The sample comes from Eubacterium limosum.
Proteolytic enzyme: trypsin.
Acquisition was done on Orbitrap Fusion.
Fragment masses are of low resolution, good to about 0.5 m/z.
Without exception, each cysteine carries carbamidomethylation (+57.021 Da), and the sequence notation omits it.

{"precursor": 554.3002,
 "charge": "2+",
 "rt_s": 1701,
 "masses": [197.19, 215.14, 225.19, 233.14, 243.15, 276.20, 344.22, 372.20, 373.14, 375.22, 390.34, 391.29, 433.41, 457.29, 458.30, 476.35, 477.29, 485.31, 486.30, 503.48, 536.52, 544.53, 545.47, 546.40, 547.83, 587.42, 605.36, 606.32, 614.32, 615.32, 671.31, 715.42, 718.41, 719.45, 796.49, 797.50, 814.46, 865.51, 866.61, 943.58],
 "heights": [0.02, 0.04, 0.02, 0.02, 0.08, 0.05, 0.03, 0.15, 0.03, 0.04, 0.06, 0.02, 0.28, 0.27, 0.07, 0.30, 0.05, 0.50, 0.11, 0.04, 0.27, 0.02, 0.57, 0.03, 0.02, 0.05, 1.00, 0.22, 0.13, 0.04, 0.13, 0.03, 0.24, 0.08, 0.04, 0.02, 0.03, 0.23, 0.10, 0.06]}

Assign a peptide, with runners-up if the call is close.
ELFIETVEK
Confidence: near certain, 99%

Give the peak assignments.
a2: 215.14
b2-H2O: 225.19
b2: 243.15
y2: 276.20
b3-H2O: 372.20
b3-H2O 13C: 373.14
y3: 375.22
b3: 390.34
b3 13C: 391.29
y7^2: 433.41
y4: 476.35
y4 13C: 477.29
b4-H2O: 485.31
b4-H2O 13C: 486.30
parent-H2O^2: 545.47
y5-H2O: 587.42
y5: 605.36
y5 13C: 606.32
b5-H2O: 614.32
b5-H2O 13C: 615.32
b6-H2O: 715.42
y6: 718.41
y6 13C: 719.45
b7-H2O: 814.46
y7: 865.51
y7 13C: 866.61
b8-H2O: 943.58

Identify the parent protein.
Peptidase M16 (B2M23_10215, A0AAC9W358), residues 366 to 374 (other genes whose proteins hold it: 2).

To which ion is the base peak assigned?
m/z 605.36 is due to y5, that is, the last 5 residues (ETVEK), charge 1+.

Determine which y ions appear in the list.
y2, y3, y4, y5, y6 and y7.